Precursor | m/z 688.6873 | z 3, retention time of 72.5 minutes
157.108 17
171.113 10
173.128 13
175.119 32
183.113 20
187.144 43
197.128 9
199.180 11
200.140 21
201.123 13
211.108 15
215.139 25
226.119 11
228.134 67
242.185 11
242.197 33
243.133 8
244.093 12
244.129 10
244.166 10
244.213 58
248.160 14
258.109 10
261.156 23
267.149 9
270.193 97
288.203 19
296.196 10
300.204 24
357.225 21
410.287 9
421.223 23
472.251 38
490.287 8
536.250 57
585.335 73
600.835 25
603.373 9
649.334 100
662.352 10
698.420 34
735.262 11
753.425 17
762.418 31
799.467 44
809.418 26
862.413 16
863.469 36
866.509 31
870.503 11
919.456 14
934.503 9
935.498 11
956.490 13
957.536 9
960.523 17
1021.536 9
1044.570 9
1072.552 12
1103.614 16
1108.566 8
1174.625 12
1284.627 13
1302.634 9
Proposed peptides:
1. LKQEYFFSSATILDVM(ox)R (0.99)
PTMs: oxidation on M16
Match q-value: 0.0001
Protein: Alpha-1,4 glucan phosphorylase (EHI_138380, C4M3I0)
Organism: Entamoeba histolytica
Residues whose order the peaks leave open: L1-K2, Q3-Y5, V15-M16
Fragment ions:
157.108  y1-H2O
175.119  y1
242.185  b2
357.225  y3-CH4SO
421.223  y3
472.251  y4-CH4SO
536.250  y4
585.335  y5-CH4SO
649.334  y5
662.352  b5
698.420  y6-CH4SO
762.418  y6
799.467  y7-CH4SO
809.418  b6
863.469  y7
870.503  y8-CH4SO
934.503  y8
935.498  y8 13C
956.490  b7
957.536  y9-CH4SO
1021.536  y9
1044.570  y10-CH4SO
1108.566  y10
1284.627  b11-H2O
1302.634  b11

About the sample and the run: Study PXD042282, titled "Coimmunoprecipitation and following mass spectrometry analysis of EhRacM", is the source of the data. Sample organism: Entamoeba histolytica HM-1:IMSS. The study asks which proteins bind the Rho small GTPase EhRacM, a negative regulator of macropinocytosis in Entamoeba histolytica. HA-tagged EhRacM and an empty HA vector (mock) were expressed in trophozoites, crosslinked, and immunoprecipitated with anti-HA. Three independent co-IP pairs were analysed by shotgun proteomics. Sample details: strain: HM-1:IMSS; material: trophozoites; genotype: empty vector (pEhEx-HA mock); treatment: DSP crosslinking; medium: BIS medium; extract: anti-HA co-immunoprecipitation eluate. The peptides come from proteins digested with trypsin. Recorded on Orbitrap Fusion Lumos.